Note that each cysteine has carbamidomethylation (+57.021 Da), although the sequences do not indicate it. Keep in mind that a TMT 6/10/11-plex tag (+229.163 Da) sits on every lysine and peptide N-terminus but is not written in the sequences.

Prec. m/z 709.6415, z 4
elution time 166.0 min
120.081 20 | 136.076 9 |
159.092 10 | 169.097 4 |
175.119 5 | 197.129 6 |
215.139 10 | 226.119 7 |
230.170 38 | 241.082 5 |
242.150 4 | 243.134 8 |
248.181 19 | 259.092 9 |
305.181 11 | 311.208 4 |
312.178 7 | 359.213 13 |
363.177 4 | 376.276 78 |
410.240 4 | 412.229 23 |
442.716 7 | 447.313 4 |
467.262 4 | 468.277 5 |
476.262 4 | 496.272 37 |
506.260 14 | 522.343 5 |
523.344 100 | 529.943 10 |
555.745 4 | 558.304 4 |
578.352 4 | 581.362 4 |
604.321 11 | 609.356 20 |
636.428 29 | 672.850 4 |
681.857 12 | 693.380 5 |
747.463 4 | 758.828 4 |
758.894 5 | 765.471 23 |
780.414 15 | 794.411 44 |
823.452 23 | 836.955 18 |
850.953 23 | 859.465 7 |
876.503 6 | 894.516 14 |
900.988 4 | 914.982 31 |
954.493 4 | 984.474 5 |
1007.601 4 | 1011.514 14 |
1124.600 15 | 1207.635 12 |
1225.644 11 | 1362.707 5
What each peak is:
immonium F 120.081
internal PA 169.097
internal IT-H2O 197.129
internal IT 215.139
internal GPA 226.119
cleaved tag 230.170
internal EE-H2O 241.082
internal IQ 242.150
internal IE 243.134
internal EE 259.092
b(3)^2+ 305.181
b(1) 359.213
internal HGPA 363.177
y(1) 376.276
internal PAIQ 410.240
b(5)^2+ 412.229
a(2) 468.277
b(2) 496.272
b(7)^2+ 506.260
y(2) 523.344
b(13)^3+ 529.943
a(3) 581.362
b(9)-H2O^2+ 604.321
b(3) 609.356
y(3) 636.428
b(10)-H2O^2+ 672.850
b(10)^2+ 681.857
y(4)-H2O 747.463
b(12)^2+ 758.894
y(4) 765.471
b(13)^2+ 794.411
b(5) 823.452
b(14)^2+ 850.953
y(5)-H2O 876.503
y(5) 894.516
b(15)^2+ 914.982
b(6) 954.493
y(6) 1007.601
b(7) 1011.514
b(8) 1124.600
b(9)-H2O 1207.635
b(9) 1225.644
b(10) 1362.707
Peptide candidates:
  EHLVDMGITHGPAIQIEELFK | 99%
Modifications: only the fixed ones
Formula: C123[13C]8H209N29[15N]2O36S
Calculated mass: 2834.5406 Da
Precursor mass error: -1.3 ppm
Matched intensity: 83%
Cleavages seen: 18 of 20
From protein: Sterile alpha motif domain-containing protein 9 (SAMD9, Q5K651)
Location: 52-72
Protein's organism: Homo sapiens

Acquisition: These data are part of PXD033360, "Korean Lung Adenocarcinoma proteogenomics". The sample material stems from Homo sapiens. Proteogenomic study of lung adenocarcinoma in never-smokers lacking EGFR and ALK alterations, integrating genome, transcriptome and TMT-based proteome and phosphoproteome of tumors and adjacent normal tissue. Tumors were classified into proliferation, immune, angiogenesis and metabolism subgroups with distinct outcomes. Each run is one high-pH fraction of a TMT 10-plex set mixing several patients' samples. Conditions of this sample: material: lung tissue; clinical group: never-smoker lung adenocarcinoma without EGFR or ALK alteration; extract: tryptic peptides, high-pH reversed-phase fraction, global proteome; fraction: 19. Digest: trypsin. Recorded with HCD fragmentation (instrument: Q Exactive).